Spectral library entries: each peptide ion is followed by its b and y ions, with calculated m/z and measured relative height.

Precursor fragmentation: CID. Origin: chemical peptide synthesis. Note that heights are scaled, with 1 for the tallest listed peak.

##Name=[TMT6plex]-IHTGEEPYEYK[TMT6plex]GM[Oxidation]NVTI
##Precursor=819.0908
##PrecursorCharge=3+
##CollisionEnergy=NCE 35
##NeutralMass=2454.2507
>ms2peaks
    384.216, 0.02 "b5++"
    448.737, 0.15 "b6++"
    480.313, 0.05 "b2"
    497.264, 0.15 "b7++"
    578.795, 0.15 "b8++"
    581.361, 0.07 "b3"
    585.823, 0.05 "y8++"
    593.296, 0.02 "y5"
    638.382, 0.05 "b4"
    643.317, 0.41 "b9++"
    650.318, 0.15 "y6"
    724.848, 0.15 "b10++"
    731.876, 0.20 "y10++"
    767.425, 0.22 "b5"
    780.402, 0.34 "y11++"
    844.924, 0.02 "y12++"
    896.468, 0.29 "b6"
    903.477, 1.00 "b11++"
    909.445, 0.05 "y13++"
    931.988, 0.15 "b12++"
    937.956, 0.05 "y14++"
    988.480, 0.02 "y15++"
    993.520, 0.05 "b7"
    1005.506, 0.27 "b13++"
    1007.576, 0.10 "y7"
    1062.527, 0.12 "b14++"
    1112.061, 0.17 "b15++"
    1156.584, 0.05 "b8"
    1162.585, 0.02 "b16++"
    1170.639, 0.07 "y8"
    1285.626, 0.07 "b9"
    1299.682, 0.05 "y9"
//

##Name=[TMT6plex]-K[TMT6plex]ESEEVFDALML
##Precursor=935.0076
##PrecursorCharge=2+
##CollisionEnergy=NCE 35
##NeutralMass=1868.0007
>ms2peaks
    580.832, 0.06 "b6++"
    587.428, 0.07 "b1"
    654.366, 0.06 "b7++"
    711.879, 0.67 "b8++"
    716.471, 0.02 "b2"
    747.398, 0.96 "b9++"
    803.940, 1.00 "b10++"
    869.460, 0.34 "b11++"
    1061.588, 0.03 "b5"
    1160.656, 0.04 "b6"
    1282.587, 0.04 "y11"
    1307.725, 0.02 "b7"
    1422.752, 0.01 "b8"
    1493.789, 0.01 "b9"
    1606.873, 0.01 "b10"
//

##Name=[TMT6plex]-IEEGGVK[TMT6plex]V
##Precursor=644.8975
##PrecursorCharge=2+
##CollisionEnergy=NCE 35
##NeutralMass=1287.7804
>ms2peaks
    316.221, 0.04 "y4++"
    343.254, 0.38 "b1"
    472.297, 0.64 "b2"
    473.774, 0.20 "y7++"
    475.344, 0.41 "y2"
    574.413, 0.14 "y3"
    586.358, 0.95 "b7++"
    601.339, 0.66 "b3"
    631.434, 0.16 "y4"
    658.361, 0.11 "b4"
    688.456, 0.82 "y5"
    715.382, 0.20 "b5"
    814.451, 0.29 "b6"
    817.498, 0.66 "y6"
    946.541, 1.00 "y7"
//

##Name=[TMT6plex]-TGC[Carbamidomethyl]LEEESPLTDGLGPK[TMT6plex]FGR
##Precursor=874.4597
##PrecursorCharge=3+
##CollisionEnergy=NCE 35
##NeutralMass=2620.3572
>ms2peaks
    331.218, 0.02 "b1"
    379.209, 0.02 "y3"
    388.239, 0.02 "b2"
    417.263, 0.04 "y5++"
    445.774, 0.10 "y6++"
    502.316, 0.03 "y7++"
    530.827, 1.00 "y8++"
    548.270, 0.05 "b3"
    588.340, 0.04 "y9++"
    638.864, 0.04 "y10++"
    661.354, 0.06 "b4"
    695.406, 0.03 "y11++"
    736.467, 0.02 "y4"
    743.933, 0.17 "y12++"
    787.449, 0.26 "y13++"
    790.397, 0.16 "b5"
    833.519, 0.13 "y5"
    851.970, 0.14 "y14++"
    890.541, 0.11 "y6"
    916.491, 0.06 "y15++"
    919.439, 0.12 "b6"
    981.013, 0.06 "y16++"
    1003.625, 0.03 "y7"
    1037.555, 0.05 "y17++"
    1048.482, 0.17 "b7"
    1060.646, 0.13 "y8"
    1117.570, 0.07 "y18++"
    1122.085, 0.04 "b17++"
    1135.514, 0.18 "b8"
    1146.081, 0.12 "y19++"
    1175.673, 0.05 "y9"
    1195.619, 0.07 "b18++"
    1224.130, 0.11 "b19++"
    1232.567, 0.41 "b9"
    1276.721, 0.05 "y10"
    1345.651, 0.03 "b10"
    1389.805, 0.01 "y11"
    1486.858, 0.05 "y12"
    1561.725, 0.41 "b12"
    1573.890, 0.01 "y13"
    1618.747, 0.01 "b13"
    1731.831, 0.01 "b14"
    1788.852, 0.01 "b15"
//

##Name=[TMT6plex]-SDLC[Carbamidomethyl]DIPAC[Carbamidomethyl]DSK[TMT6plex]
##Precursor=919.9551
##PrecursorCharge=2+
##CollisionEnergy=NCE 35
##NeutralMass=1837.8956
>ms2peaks
    317.202, 0.02 "b1"
    376.276, 0.04 "y1"
    432.229, 0.17 "b2"
    463.308, 0.33 "y2"
    545.313, 0.04 "b3"
    578.335, 0.02 "y3"
    705.344, 0.05 "b4"
    738.365, 0.04 "y4"
    809.402, 0.04 "y5"
    820.371, 1.00 "b5"
    906.455, 0.45 "y6"
    933.455, 0.27 "b6"
    1019.539, 0.47 "y7"
    1030.508, 0.01 "b7"
    1101.545, 0.03 "b8"
    1134.566, 0.06 "y8"
    1261.575, 0.02 "b9"
    1294.597, 0.04 "y9"
    1376.602, 0.29 "b10"
    1407.681, 0.14 "y10"
    1463.634, 0.02 "b11"
    1522.708, 0.02 "y11"
//

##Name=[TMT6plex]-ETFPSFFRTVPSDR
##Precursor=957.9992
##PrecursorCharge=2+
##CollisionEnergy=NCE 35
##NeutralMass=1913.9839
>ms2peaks
    359.213, 0.02 "b1"
    377.178, 0.02 "y3"
    415.728, 0.04 "y7++"
    460.260, 0.03 "b2"
    474.231, 0.10 "y4"
    489.262, 0.02 "y8++"
    562.796, 0.02 "y9++"
    573.299, 0.02 "y5"
    606.312, 0.02 "y10++"
    607.329, 0.05 "b3"
    621.329, 0.02 "b8++"
    654.838, 0.04 "y11++"
    671.853, 0.02 "b9++"
    674.347, 0.06 "y6"
    704.382, 0.04 "b4"
    721.388, 0.09 "b10++"
    728.373, 0.06 "y12++"
    769.914, 0.07 "b11++"
    778.896, 0.20 "y13++"
    791.414, 0.10 "b5"
    813.430, 0.02 "b12++"
    830.448, 0.04 "y7"
    870.943, 1.00 "b13++"
    938.482, 0.03 "b6"
    1085.551, 0.01 "b7"
    1211.617, 0.01 "y10"
    1241.652, 0.05 "b8"
    1308.670, 0.03 "y11"
    1441.768, 0.08 "b10"
    1455.738, 0.01 "y12"
    1538.820, 0.05 "b11"
    1556.786, 0.03 "y13"
    1625.853, 0.03 "b12"
    1740.879, 0.51 "b13"
//

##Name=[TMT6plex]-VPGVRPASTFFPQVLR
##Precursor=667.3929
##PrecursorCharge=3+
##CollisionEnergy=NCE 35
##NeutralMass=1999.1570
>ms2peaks
    329.239, 0.18 "b1"
    369.745, 0.16 "b5++"
    483.313, 0.03 "b3"
    547.830, 0.01 "b9++"
    582.381, 0.04 "b4"
    583.322, 0.03 "y10++"
    612.383, 0.09 "y5"
    621.364, 0.06 "b10++"
    694.898, 0.18 "b11++"
    738.482, 0.01 "b5"
    743.424, 0.01 "b12++"
    759.451, 0.05 "y6"
    787.944, 0.01 "y14++"
    807.454, 0.21 "b13++"
    836.470, 1.00 "y15++"
    856.988, 0.16 "b14++"
    906.572, 0.04 "b7"
    913.530, 0.07 "b15++"
    1007.567, 0.02 "y8"
    1094.599, 0.03 "y9"
    1262.689, 0.12 "y11"
    1388.789, 0.01 "b11"
//

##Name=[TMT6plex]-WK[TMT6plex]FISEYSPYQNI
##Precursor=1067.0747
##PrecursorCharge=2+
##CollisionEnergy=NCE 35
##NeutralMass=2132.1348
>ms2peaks
    374.203, 0.01 "y3"
    416.250, 0.01 "b1"
    537.267, 0.01 "y4"
    625.371, 0.07 "b6++"
    634.320, 0.18 "y5"
    706.903, 0.07 "b7++"
    721.352, 0.07 "y6"
    750.419, 0.24 "b8++"
    773.507, 0.05 "b2"
    798.945, 0.02 "b9++"
    880.477, 0.21 "b10++"
    884.415, 0.01 "y7"
    920.576, 0.07 "b3"
    944.506, 0.59 "b11++"
    1001.527, 1.00 "b12++"
    1013.457, 0.01 "y8"
    1033.660, 0.18 "b4"
    1100.490, 0.02 "y9"
    1120.692, 0.06 "b5"
    1249.734, 0.14 "b6"
    1412.798, 0.22 "b7"
    1499.830, 0.54 "b8"
    1717.900, 0.01 "y12"
    1759.946, 0.04 "b10"
//

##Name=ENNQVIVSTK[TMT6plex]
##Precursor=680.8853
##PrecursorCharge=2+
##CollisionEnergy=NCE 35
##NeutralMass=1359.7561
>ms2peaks
    358.136, 0.02 "b3"
    376.276, 0.30 "y1"
    438.292, 0.01 "y6++"
    477.323, 0.17 "y2"
    486.194, 0.03 "b4"
    502.321, 0.03 "y7++"
    559.343, 0.05 "y8++"
    564.355, 0.69 "y3"
    585.263, 0.17 "b5"
    616.364, 0.26 "y9++"
    663.424, 1.00 "y4"
    698.347, 0.08 "b6"
    776.508, 0.53 "y5"
    797.415, 0.14 "b7"
    875.576, 0.15 "y6"
    884.447, 0.06 "b8"
    985.495, 0.05 "b9"
    1003.635, 0.03 "y7"
//

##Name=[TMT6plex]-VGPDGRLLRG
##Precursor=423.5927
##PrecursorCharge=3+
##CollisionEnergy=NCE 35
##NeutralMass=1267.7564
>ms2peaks
    307.708, 0.03 "y5++"
    329.239, 0.02 "b1"
    336.219, 1.00 "y6++"
    345.224, 0.02 "y3"
    386.260, 0.04 "b2"
    393.733, 0.02 "y7++"
    406.235, 0.04 "b6++"
    458.309, 0.03 "y4"
    470.770, 0.01 "y9++"
    519.319, 0.01 "b8++"
    597.369, 0.02 "b9++"
    598.340, 0.31 "b4"
//

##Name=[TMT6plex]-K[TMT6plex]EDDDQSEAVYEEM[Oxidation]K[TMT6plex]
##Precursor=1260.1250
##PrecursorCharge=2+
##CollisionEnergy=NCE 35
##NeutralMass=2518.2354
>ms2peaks
    716.471, 0.10 "b2"
    831.498, 0.60 "b3"
    944.460, 0.20 "y5"
    946.525, 0.70 "b4"
    1061.552, 1.00 "b5"
    1114.565, 0.10 "y7"
    1405.685, 0.20 "b8"
    1458.698, 0.40 "y10"
    1476.722, 0.10 "b9"
    1573.725, 0.30 "y11"
    1575.790, 0.30 "b10"
    1688.752, 0.30 "y12"
    1738.854, 0.10 "b11"
    1867.896, 0.10 "b12"
//

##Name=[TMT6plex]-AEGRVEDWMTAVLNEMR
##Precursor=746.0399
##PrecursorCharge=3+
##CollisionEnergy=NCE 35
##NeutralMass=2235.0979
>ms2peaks
    301.207, 0.03 "b1"
    306.159, 0.15 "y2"
    322.190, 0.07 "b4++"
    331.668, 0.01 "y5++"
    371.724, 0.01 "b5++"
    430.250, 0.07 "b2"
    435.202, 0.01 "y3"
    436.245, 0.13 "b6++"
    487.271, 0.03 "b3"
    493.759, 1.00 "b7++"
    549.245, 0.05 "y4"
    586.799, 0.07 "b8++"
    625.805, 0.09 "y10++"
    643.372, 0.03 "b4"
    652.319, 0.12 "b9++"
    662.329, 0.11 "y5"
    683.318, 0.06 "y11++"
    702.843, 0.13 "b10++"
    738.361, 0.06 "b11++"
    761.397, 0.07 "y6"
    787.895, 0.27 "b12++"
    832.435, 0.13 "y7"
    844.437, 0.14 "b13++"
    871.484, 0.03 "b6"
    875.424, 0.02 "y14++"
    901.459, 0.21 "b14++"
    903.935, 0.17 "y15++"
    933.482, 0.14 "y8"
    965.980, 0.51 "b15++"
    968.456, 0.04 "y16++"
    986.510, 0.06 "b7"
    1031.500, 0.07 "b16++"
    1064.523, 0.05 "y9"
    1172.590, 0.02 "b8"
    1250.602, 0.41 "y10"
    1303.630, 0.01 "b9"
    1365.629, 0.03 "y11"
//

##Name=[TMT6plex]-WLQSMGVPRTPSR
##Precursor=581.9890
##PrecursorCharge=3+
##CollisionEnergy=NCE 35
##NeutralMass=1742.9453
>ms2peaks
    175.119, 0.09 "y1"
    230.629, 0.21 "y4++"
    357.206, 0.12 "y6++"
    359.204, 0.10 "y3"
    406.741, 0.03 "y7++"
    416.250, 0.22 "b1"
    435.251, 0.05 "y8++"
    460.251, 0.16 "y4"
    500.771, 0.03 "y9++"
    529.334, 0.21 "b2"
    544.287, 0.10 "y10++"
    608.317, 0.16 "y11++"
    642.858, 0.19 "b9++"
    657.392, 0.26 "b3"
    664.859, 0.41 "y12++"
    693.382, 0.16 "b10++"
    713.405, 0.12 "y6"
    741.908, 0.02 "b11++"
    744.424, 0.29 "b4"
    785.424, 1.00 "b12++"
    869.495, 0.02 "y8"
    875.465, 0.07 "b5"
    932.486, 0.48 "b6"
    1031.555, 0.19 "b7"
//